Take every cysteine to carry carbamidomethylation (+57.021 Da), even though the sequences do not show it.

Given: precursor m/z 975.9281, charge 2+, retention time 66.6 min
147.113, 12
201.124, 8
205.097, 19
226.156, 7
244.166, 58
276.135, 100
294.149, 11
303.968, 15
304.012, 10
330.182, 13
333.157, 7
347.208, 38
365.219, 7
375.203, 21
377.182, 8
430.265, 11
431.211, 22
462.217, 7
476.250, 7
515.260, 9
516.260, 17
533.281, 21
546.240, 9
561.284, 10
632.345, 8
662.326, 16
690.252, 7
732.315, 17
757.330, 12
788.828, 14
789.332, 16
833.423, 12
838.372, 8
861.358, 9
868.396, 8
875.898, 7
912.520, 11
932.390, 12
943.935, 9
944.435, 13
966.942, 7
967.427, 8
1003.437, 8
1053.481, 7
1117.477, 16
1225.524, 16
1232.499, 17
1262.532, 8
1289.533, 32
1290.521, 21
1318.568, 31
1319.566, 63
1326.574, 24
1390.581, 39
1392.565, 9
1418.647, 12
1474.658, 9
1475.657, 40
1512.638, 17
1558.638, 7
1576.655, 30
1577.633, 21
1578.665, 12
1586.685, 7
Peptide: FGAVWTGDNAAEWDHM[+15.9949]K, 0.99
Modified residues: oxidation on M16
Monoisotopic mass: 1949.8366 Da
Cleavages seen: 15 of 16
From protein: Neutral alpha-glucosidase AB (GANAB, F1N6Y1)
Neutral mass: 1949.842 Da
Peaks accounted for:
147.113, 12 (y1)
201.124, 8 (unknown)
205.097, 19 (b2)
226.156, 7 (unknown)
244.166, 58 (unknown)
276.135, 100 (b3)
294.149, 11 (y2)
303.968, 15 (unknown)
304.012, 10 (unknown)
330.182, 13 (unknown)
333.157, 7 (unknown)
347.208, 38 (a4)
365.219, 7 (unknown)
375.203, 21 (b4)
377.182, 8 (unknown)
430.265, 11 (unknown)
431.211, 22 (y3)
462.217, 7 (unknown)
476.250, 7 (unknown)
515.260, 9 (unknown)
516.260, 17 (unknown)
533.281, 21 (unknown)
546.240, 9 (y4)
561.284, 10 (b5)
632.345, 8 (unknown)
662.326, 16 (b6)
690.252, 7 (unknown)
732.315, 17 (y5)
757.330, 12 (unknown)
788.828, 14 (y13(2+))
789.332, 16 (y13(2+)+i)
833.423, 12 (unknown)
838.372, 8 (y14(2+))
861.358, 9 (y6)
868.396, 8 (y7-64)
875.898, 7 (unknown)
912.520, 11 (unknown)
932.390, 12 (y7)
943.935, 9 (prec-64(2+))
944.435, 13 (prec-64(2+)+i)
966.942, 7 (unknown)
967.427, 8 (prec-17(2+))
1003.437, 8 (y8)
1053.481, 7 (y9-64)
1117.477, 16 (y9)
1225.524, 16 (y11-64)
1232.499, 17 (y10)
1262.532, 8 (unknown)
1289.533, 32 (y11)
1290.521, 21 (unknown)
1318.568, 31 (unknown)
1319.566, 63 (unknown)
1326.574, 24 (y12-64)
1390.581, 39 (y12)
1392.565, 9 (unknown)
1418.647, 12 (unknown)
1474.658, 9 (unknown)
1475.657, 40 (unknown)
1512.638, 17 (unknown)
1558.638, 7 (y13-18)
1576.655, 30 (y13)
1577.633, 21 (unknown)
1578.665, 12 (unknown)
1586.685, 7 (unknown)
Probable second peptide in the scan: VTFQGVGDDDEDEISVPK, 2+, precursor 975.45. Ions: 201.124 b2 | 244.166 y2 | 430.265 y4 | 476.250 b4 | 632.345 b6 | 1318.568 y12 | 1474.658 y14

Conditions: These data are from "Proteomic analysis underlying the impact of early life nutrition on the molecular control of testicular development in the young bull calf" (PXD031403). The sample under study is from Bos taurus. Experimental condition: material: testes parenchyma. The proteins had been digested by trypsin. MS/MS on Q Exactive, fragmentation by HCD.